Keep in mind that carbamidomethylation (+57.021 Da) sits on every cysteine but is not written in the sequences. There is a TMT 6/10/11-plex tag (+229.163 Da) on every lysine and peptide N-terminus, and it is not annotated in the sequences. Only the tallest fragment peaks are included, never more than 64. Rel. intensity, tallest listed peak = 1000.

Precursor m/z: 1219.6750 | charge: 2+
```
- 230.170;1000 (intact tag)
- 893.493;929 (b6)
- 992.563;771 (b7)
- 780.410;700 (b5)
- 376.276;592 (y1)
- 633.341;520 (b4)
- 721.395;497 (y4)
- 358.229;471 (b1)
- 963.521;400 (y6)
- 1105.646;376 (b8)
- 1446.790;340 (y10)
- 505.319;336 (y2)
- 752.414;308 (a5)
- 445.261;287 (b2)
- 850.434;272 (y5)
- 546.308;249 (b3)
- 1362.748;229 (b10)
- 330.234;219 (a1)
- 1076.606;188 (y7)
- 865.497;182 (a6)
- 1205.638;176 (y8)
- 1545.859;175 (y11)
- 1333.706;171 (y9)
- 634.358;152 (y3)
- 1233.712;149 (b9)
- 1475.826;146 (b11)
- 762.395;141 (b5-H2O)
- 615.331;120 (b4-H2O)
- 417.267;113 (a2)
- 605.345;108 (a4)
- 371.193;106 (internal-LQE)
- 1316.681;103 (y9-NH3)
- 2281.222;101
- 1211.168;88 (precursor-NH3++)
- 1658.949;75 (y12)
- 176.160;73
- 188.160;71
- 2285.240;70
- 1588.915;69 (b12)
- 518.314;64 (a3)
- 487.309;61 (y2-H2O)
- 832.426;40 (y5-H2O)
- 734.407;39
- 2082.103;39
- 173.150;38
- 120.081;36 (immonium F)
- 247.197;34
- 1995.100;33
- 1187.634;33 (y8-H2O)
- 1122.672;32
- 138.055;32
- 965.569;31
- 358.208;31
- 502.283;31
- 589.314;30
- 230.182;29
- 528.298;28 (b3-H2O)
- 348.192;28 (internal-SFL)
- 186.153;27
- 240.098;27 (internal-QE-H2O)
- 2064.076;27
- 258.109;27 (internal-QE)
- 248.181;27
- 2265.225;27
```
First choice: QSTSFLVLQEILESEEK, 0.99
Modified residues: only the fixed ones; Cleavages seen: 16 of 16; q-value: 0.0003; Protein match: PDZ and LIM domain protein 1 (PDLIM1, O00151); Protein positions: 212-228; Species: Homo sapiens; Neutral mass: 2437.335 Da

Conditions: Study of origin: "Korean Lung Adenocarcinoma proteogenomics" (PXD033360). Sample: Homo sapiens. Digestion protease: trypsin. Tandem mass spectra were obtained on Q Exactive by means of HCD fragmentation.